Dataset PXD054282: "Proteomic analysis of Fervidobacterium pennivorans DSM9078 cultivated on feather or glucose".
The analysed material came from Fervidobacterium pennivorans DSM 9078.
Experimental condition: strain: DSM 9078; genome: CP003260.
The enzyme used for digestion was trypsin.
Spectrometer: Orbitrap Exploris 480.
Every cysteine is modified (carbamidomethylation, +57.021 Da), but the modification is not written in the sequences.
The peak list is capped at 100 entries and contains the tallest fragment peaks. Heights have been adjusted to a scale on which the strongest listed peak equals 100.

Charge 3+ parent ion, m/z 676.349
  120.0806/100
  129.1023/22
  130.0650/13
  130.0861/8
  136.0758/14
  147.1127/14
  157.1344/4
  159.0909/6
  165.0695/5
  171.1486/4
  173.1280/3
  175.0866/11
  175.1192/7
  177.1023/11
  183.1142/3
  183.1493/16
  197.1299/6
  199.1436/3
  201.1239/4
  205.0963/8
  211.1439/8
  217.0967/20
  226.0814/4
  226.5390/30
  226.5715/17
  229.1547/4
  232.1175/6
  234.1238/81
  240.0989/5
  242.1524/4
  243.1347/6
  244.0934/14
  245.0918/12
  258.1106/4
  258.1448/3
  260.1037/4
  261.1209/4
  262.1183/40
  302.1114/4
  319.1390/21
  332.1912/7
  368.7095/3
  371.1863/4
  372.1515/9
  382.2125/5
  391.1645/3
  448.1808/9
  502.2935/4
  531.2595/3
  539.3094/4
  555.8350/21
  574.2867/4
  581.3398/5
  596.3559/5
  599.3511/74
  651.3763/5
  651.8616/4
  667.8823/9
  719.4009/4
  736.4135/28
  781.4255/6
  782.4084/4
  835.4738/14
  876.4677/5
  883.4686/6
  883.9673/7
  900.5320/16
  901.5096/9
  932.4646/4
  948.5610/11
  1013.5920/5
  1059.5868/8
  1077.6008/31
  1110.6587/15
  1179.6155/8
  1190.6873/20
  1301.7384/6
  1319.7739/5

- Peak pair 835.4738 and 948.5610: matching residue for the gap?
  The residue mass of leucine or isoleucine (L/I) is 113.0841, which matches the gap of 113.0872.

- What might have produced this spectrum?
  NFGFNEQIEIVHPGINAK, 99%

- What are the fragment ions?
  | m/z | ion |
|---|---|
| 147.1127 | y1 |
| 332.1912 | y3 |
| 502.2935 | y5 |
| 599.3511 | y6 |
| 736.4135 | y7 |
| 368.7095 | y7^2 |
| 835.4738 | y8 |
| 948.5610 | y9 |
| 1077.6008 | y10 |
| 539.3094 | y10^2 |
| 1190.6873 | y11 |
| 781.4255 | y14^2 |
| 883.4686 | y16^2 |
| 262.1183 | b2 |
| 319.1390 | b3 |
| 129.1023 | y1-H2O |
| 130.0861 | y1-NH3 |
| 201.1239 | y2-NH3 |
| 243.1347 | y5-NH3^2 |
| 1059.5868 | y10-H2O |
| 1301.7384 | y12-NH3 |
| 651.3763 | y12-NH3^2 |
| 245.0918 | b2-NH3 |
| 302.1114 | b3-NH3 |
| 932.4646 | b17-NH3^2 |
| 234.1238 | a2 |
| 177.1023 | int. FG-CO |
| 205.0963 | int. FG |
| 226.0814 | int. NE-H2O |
| 240.0989 | int. EQ-H2O |
| 244.0934 | int. NE |
| 258.1106 | int. EQ |
| 372.1515 | int. NEQ |
| 448.1808 | int. GFNE |
| 120.0806 | imm F |
| 883.9673 | y16^2+i |

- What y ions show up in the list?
  y1, y3, y5, y6, y7, y8, y9, y10, y11, y14 and y16.

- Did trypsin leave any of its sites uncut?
  No, none.

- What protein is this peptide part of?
  PLP-dependent enzyme possibly involved in cell wall biogenesis (Ferpe_1104, H9UCG5), residues 208 to 225.

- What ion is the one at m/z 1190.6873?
  That peak, m/z 1190.6873, is y11: the last 11 residues (IEIVHPGINAK), charge 1+.